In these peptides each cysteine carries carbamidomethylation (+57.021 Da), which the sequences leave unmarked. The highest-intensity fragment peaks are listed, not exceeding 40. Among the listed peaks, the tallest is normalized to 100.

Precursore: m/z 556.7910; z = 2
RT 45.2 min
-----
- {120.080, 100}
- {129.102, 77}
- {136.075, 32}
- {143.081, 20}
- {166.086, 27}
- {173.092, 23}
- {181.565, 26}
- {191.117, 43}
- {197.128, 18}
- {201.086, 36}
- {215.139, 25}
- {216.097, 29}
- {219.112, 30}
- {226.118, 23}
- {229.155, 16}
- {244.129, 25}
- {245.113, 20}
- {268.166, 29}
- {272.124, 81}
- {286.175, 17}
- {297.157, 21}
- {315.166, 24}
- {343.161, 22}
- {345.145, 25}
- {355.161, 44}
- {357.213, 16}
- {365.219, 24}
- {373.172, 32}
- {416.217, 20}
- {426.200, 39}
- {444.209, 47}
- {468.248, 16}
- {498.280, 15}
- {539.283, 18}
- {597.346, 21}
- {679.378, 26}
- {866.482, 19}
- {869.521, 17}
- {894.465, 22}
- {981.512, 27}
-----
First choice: FANTGGTVKAF [high, 90%]
Molecular formula: C51H77N13O15; Mass error: +1.1 ppm; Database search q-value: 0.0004; Protein: Polypyrimidine tract-binding protein 2 (PTBP2, Q9UKA9); Location: 475-485; Taxon: Homo sapiens
Explained peaks:
120.080,Imm-F
166.086,y1+
191.117,a2+
216.097,internal TGG
219.112,b2+
315.166,internal GGTV
365.219,y3+
679.378,y7+
894.465,y9+

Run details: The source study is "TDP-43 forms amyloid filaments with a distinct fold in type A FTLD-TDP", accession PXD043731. The sample material stems from Homo sapiens. Protease for the digest: chymotrypsin. MS instrument: Orbitrap Eclipse | fragmentation: HCD.